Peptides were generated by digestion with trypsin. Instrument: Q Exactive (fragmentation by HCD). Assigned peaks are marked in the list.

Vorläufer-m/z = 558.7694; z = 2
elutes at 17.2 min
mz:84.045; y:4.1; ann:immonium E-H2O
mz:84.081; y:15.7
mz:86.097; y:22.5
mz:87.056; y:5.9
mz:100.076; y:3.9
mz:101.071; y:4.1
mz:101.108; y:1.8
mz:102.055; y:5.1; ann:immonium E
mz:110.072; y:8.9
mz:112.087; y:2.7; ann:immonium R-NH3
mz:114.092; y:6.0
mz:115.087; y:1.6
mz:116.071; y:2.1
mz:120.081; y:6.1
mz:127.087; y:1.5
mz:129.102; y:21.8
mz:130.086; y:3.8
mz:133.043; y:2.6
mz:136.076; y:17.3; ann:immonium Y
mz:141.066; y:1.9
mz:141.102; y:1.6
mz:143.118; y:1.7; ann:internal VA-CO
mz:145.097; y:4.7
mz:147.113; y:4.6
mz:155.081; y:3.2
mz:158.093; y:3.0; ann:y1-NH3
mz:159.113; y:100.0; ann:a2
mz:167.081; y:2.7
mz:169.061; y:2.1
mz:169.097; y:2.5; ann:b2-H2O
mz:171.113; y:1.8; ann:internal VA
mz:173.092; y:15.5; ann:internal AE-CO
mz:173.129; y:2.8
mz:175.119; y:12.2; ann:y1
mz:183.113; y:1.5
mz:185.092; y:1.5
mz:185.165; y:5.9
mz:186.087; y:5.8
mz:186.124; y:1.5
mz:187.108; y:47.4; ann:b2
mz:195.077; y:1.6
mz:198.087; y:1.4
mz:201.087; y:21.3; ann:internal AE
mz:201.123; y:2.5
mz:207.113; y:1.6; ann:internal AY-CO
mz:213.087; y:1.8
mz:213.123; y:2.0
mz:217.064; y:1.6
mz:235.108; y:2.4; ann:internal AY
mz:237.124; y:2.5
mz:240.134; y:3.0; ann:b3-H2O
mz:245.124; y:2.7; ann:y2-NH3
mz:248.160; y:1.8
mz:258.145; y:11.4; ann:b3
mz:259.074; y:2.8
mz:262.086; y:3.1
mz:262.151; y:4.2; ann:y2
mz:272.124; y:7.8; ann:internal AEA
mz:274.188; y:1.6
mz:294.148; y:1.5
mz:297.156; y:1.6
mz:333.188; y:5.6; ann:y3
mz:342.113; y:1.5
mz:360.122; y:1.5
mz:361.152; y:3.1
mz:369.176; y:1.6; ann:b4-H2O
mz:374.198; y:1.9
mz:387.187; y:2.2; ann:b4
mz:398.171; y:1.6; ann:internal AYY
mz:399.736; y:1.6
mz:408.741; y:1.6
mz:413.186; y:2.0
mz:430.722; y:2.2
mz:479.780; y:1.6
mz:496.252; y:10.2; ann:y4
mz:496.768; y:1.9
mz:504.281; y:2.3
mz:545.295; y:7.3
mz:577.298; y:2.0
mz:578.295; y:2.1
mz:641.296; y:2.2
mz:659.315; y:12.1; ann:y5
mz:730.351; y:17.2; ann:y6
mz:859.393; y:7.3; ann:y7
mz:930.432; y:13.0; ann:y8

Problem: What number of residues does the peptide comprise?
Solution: A total of 10 residues.

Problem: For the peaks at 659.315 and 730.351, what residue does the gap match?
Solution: Taking the difference yields 71.036, in agreement with alanine (A), residue mass 71.037.

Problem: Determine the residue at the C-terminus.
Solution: Arginine, i.e. R.

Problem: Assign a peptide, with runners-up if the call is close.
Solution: SVAEAYYASR [near certain]

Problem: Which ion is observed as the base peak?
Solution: Ion a2 is the peak at m/z 159.113: the first 2 residues (SV), charge 1+, minus CO.

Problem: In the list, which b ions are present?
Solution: b2, b3 and b4.

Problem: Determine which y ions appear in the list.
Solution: y1, y2, y3, y4, y5, y6, y7 and y8.

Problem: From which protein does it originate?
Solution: Glycine--tRNA ligase alpha subunit (glyQ, B6EGT2), residues 282 to 291.